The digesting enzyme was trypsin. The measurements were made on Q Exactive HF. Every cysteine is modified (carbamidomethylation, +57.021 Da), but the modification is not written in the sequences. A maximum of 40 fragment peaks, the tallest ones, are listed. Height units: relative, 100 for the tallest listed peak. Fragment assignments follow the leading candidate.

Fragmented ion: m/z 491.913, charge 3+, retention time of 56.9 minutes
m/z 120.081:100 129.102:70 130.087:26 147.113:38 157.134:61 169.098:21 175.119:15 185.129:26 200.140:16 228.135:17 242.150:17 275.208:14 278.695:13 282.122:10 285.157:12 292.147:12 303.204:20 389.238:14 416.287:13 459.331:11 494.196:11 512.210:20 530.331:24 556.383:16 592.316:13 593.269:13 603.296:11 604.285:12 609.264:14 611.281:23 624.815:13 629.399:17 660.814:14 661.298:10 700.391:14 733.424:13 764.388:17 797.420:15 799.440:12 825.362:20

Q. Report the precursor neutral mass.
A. Mass (neutral) 1472.717 Da, computed as (m/z − 1.00728) × 3.

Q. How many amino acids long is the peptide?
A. Peptide length = 13 residues.

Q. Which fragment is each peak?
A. 129.10 y1-H2O; 130.09 y1-NH3; 147.11 y1; 282.12 b3; 389.24 y3; 494.20 b5-H2O; 512.21 b5; 593.27 b6-H2O; 611.28 b6; 700.39 y6-CH4SO; 764.39 y6; 825.36 b8

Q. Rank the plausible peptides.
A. SGHETVVDM[Oxidation]LLEK [0.99]

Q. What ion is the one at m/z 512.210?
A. The peak at m/z 512.210 belongs to b5, i.e. the first 5 residues (SGHET), charge 1+.

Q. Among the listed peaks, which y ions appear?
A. y1, y3 and y6.